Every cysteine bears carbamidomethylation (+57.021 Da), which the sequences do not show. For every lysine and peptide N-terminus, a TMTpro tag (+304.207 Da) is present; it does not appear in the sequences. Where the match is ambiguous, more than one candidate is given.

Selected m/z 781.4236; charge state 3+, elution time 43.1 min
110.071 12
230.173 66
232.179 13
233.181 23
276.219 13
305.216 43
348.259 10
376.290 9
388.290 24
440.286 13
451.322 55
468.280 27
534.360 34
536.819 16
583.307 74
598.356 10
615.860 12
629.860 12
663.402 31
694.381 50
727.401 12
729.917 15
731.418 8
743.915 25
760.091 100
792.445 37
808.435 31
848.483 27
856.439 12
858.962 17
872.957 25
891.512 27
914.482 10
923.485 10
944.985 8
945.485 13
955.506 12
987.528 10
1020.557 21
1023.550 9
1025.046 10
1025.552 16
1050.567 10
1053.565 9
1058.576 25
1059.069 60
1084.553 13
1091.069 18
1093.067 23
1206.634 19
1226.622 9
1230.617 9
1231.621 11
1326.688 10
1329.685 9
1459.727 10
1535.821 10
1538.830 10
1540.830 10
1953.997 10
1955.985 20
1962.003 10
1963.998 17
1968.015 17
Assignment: YDGKWEVEEM(ox)K, very high
Mods: oxidation on M10 | Chemical formula: C87[13C]21H167N17[15N]6O31S | Bonds covered: 9 of 10 | Species: Homo sapiens | Neutral mass: 2341.249 Da
Fragment annotation: 451.322 (y1 +K); 598.356 (y2 +M(ox)); 727.401 (y3 +E); 856.439 (y4 +E); 955.506 (y5 +V); 1084.553 (y6 +E); 468.280 (b1 +Y); 583.307 (b2 +D); 536.819 (b4^2 +GK); 629.860 (b5^2 +W); 694.381 (b6^2 +E); 743.915 (b7^2 +V); 808.435 (b8^2 +E); 872.957 (b9^2 +E); 534.360 (y2-CH4SO); 663.402 (y3-CH4SO); 792.445 (y4-CH4SO); 891.512 (y5-CH4SO); 1020.557 (y6-CH4SO); 1206.634 (y7-CH4SO); 440.286 (a1); 760.091 (precursor-CH4SO^3); 305.216 (tag ion)

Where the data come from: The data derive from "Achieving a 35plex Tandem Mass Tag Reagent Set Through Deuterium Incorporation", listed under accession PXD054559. This sample is of Homo sapiens origin. Sample conditions: material: cells. The sample was digested using trypsin. Spectra were acquired by HCD fragmentation.